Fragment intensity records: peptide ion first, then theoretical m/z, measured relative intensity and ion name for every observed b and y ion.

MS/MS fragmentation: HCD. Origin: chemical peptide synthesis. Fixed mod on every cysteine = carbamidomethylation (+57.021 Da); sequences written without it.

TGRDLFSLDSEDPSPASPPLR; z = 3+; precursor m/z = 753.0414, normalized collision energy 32
```
737.430 [100] y7
921.515 [93] y9
369.219 [64] y7^2+
482.309 [55] y4
1336.602 [42] b12
569.341 [40] y5
1005.500 [34] b9
690.357 [29] b6
824.462 [25] y8
640.378 [24] y6
777.389 [21] b7
890.473 [21] b8
461.261 [12] y9^2+
1036.542 [11] y10
1221.575 [10] b11
175.119 [9] y1
241.658 [9] y4^2+
543.289 [9] b5
430.204 [8] b4
503.254 [8] b9^2+
385.256 [7] y3
1092.532 [6] b10
1520.686 [6] b14
412.735 [5] y8^2+
315.178 [4] b3
546.770 [3] b10^2+
668.804 [3] b12^2+
1252.617 [3] y12
159.076 [2] b2
389.198 [2] b7^2+
518.775 [2] y10^2+
1165.585 [2] y11
445.740 [1] b8^2+
611.291 [1] b11^2+
809.373 [1] b15^2+
```

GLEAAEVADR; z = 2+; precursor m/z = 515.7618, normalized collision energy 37
```
171.113 [100] b2
731.368 [93] y7
660.331 [87] y6
175.119 [75] y1
460.251 [66] y4
860.411 [58] y8
589.294 [52] y5
361.183 [38] y3
300.155 [29] b3
571.272 [16] b6
290.146 [12] y2
371.193 [10] b4
442.230 [3] b5
```

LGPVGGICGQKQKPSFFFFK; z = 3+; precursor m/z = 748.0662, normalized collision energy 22
```
938.482 [100] y16^2+
939.472 [54] b10
662.364 [32] b13^2+
909.972 [27] y15^2+
919.471 [24] y7
367.234 [19] b4
424.255 [14] b5
824.919 [14] y13^2+
988.017 [14] y17^2+
1036.543 [14] y18^2+
1065.054 [11] y19^2+
268.166 [8] b3
744.904 [8] y12^2+
1048.543 [8] b19^2+
147.113 [5] y1
171.113 [5] b2
294.181 [5] y2
594.361 [5] b7
598.316 [5] b12^2+
881.461 [5] y14^2+
975.009 [5] b18^2+
481.277 [3] b6
588.318 [3] y4
652.364 [3] y10^2+
754.392 [3] b8
901.475 [3] b17^2+
```

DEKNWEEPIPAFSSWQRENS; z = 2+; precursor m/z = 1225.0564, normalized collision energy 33
```
1308.597 [100] y11
487.215 [55] b4
1309.606 [54] b11
993.438 [27] y8
673.294 [24] b5
1141.516 [24] b9
1518.734 [24] y13
931.379 [23] b7
373.172 [20] b3
802.337 [18] b6
1140.507 [16] y9
505.237 [15] y4
906.406 [15] y7
633.295 [12] y5
819.374 [11] y6
1211.544 [7] y10
245.077 [6] b2
1028.432 [6] b8
1103.022 [6] y18^2+
1167.543 [5] y19^2+
1421.681 [3] y12
654.802 [2] y11^2+
1115.514 [2] b18^2+
1172.535 [2] b19^2+
```

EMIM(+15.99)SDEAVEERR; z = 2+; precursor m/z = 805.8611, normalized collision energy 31
```
444.730 [100] y7^2+
175.119 [60] y1
261.090 [52] b2
888.453 [44] y7
331.220 [38] y2
460.263 [28] y3
759.411 [24] y6
502.244 [21] y8^2+
1090.512 [16] y9
675.820 [14] y11^2+
374.174 [12] b3
1436.603 [12] b12
619.278 [11] y10^2+
```

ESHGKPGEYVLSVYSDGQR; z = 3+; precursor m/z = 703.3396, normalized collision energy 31
```
911.422 [100] y8
725.321 [92] y6
360.199 [54] y3
1024.506 [54] y9
562.258 [41] y5
824.390 [35] y7
493.222 [23] b9^2+
542.757 [23] b10^2+
175.119 [14] y1
475.226 [13] y4
1084.506 [13] b10
985.437 [11] b9
539.257 [9] b5
1123.574 [9] y10
354.141 [8] b3
822.374 [7] b8
642.815 [6] b12^2+
411.162 [5] b4
599.299 [5] b11^2+
785.381 [5] y14^2+
363.164 [3] y6^2+
411.691 [3] b8^2+
693.331 [3] b7
1197.590 [3] b11
303.178 [2] y2
692.349 [2] b13^2+
903.421 [2] b17^2+
946.469 [2] y17^2+
1284.622 [2] b12
1286.638 [2] y11
217.082 [1] b2
```

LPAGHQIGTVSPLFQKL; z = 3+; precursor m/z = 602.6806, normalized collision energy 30
```
745.461 [100] y6
373.234 [76] y6^2+
832.493 [70] y7
260.197 [48] y2
604.320 [43] b6
535.324 [40] y4
211.144 [36] b2
132.102 [35] y1
846.975 [35] y16^2+
875.473 [27] b9
416.750 [25] y7^2+
302.664 [24] b6^2+
1089.630 [22] y10
531.291 [21] b11^2+
734.420 [21] y13^2+
648.408 [19] y5
717.404 [19] b7
388.255 [17] y3
579.817 [17] b12^2+
974.542 [17] b10
438.240 [14] b9^2+
476.262 [13] b5
798.449 [13] y15^2+
837.970 [13] b16^2+
931.561 [13] y8
774.426 [11] b8
1061.574 [11] b11
387.716 [10] b8^2+
268.166 [6] y4^2+
487.775 [6] b10^2+
545.319 [5] y10^2+
1032.609 [5] y9
282.181 [3] b3
1330.773 [3] y12
```

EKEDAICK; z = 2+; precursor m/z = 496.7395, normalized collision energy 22
```
735.334 [100] y6
491.265 [29] y4
432.218 [28] y7^2+
307.143 [24] y2
606.292 [21] y5
147.113 [8] y1
258.145 [7] b2
846.366 [7] b7
420.228 [6] y3
686.336 [5] b6
387.187 [4] b3
```

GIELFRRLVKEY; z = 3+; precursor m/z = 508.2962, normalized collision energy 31
```
676.888 [100] y10^2+
671.404 [86] b11^2+
606.882 [85] b10^2+
182.081 [65] y1
493.301 [54] b8^2+
612.367 [21] y9^2+
171.113 [18] b2
542.835 [9] b9^2+
436.759 [7] b7^2+
555.825 [6] y8^2+
300.155 [4] b3
439.219 [4] y3
311.124 [2] y2
404.240 [2] y6^2+
482.290 [2] y7^2+
733.430 [2] y11^2+
```

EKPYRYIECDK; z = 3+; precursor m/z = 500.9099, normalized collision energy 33
```
622.292 [100] y9^2+
573.766 [7] y8^2+
147.113 [6] y1
422.170 [5] y3
262.140 [4] y2
551.213 [4] y4
492.234 [2] y7^2+
827.360 [2] y6
664.297 [1] y5
983.461 [1] y7
```